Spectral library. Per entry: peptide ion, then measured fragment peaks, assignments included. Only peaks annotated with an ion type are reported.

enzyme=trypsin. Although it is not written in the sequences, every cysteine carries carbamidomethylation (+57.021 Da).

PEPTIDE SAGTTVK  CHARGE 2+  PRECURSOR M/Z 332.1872
131.082	16	a_2
159.078	12	b_2
246.178	4	y_2
347.227	3	y_3
448.274	3	y_4
487.284	7	y_5-18
505.299	100	y_5
558.326	2	y_6-18
576.337	16	y_6
663.370	31	precursor
Chance of being right: 0.99

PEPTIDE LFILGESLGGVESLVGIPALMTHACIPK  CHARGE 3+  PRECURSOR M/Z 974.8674
233.165	9	a_2
244.166	4	y_2
261.160	23	b_2
282.181	1	internal IPA
300.154	2	internal LGE
374.244	15	b_3
431.263	1	internal FILG
487.326	1	b_4
517.281	1	y_4
588.318	1	y_5
725.379	4	y_6
760.426	2	b_7
826.424	2	y_7
957.467	2	y_8
1025.535	1	y_20^2+
1070.556	1	y_9
1238.641	100	y_11
1275.170	3	y_25^2+
1351.713	2	y_12
1408.743	30	y_13
1507.812	11	y_14
Chance of being right: 0.99